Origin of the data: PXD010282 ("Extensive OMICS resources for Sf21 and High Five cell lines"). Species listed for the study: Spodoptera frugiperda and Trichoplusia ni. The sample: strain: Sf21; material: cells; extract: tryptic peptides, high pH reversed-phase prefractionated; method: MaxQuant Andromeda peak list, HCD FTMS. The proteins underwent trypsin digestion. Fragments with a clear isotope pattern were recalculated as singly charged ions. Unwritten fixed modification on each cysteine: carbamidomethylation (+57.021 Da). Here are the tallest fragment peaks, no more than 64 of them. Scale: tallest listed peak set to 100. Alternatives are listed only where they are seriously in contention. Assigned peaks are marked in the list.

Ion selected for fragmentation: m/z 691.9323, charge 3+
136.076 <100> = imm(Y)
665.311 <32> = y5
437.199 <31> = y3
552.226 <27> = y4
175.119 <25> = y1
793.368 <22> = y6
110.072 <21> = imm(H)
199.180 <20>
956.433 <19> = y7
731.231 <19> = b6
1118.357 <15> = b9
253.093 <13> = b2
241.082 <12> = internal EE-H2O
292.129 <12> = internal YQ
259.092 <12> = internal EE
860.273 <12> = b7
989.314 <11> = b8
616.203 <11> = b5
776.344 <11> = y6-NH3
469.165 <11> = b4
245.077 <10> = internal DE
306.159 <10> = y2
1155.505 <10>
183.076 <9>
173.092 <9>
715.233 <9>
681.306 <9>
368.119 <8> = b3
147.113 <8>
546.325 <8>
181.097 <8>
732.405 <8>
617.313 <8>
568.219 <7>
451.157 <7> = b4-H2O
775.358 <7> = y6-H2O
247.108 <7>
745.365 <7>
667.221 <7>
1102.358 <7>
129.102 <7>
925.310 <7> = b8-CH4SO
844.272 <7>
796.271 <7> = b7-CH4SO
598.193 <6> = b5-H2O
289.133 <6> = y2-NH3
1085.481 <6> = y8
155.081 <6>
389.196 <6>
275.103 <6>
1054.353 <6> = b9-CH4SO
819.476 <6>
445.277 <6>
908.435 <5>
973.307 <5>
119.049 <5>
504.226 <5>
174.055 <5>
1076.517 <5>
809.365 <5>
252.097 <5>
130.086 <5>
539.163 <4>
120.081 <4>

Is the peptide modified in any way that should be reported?
Yes. Present: oxidation on M5.

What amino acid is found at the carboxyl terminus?
Arginine [R].

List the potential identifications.
HDDTM(+15.99)DEEEYQLDMMR, 0.99

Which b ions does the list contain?
b2, b3, b4, b5, b6, b7, b8 and b9.

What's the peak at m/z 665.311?
Peak m/z 665.311 -> y5: the last 5 residues (LDMMR), charge 1+.

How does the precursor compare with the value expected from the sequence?
Against the calculated m/z of 691.9327, the error is -0.5 ppm.

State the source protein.
Eukaryotic translation initiation factor 3 subunit H (LOC126911027, A0A2H1UZY3, Spodoptera frugiperda), residues 70 to 85.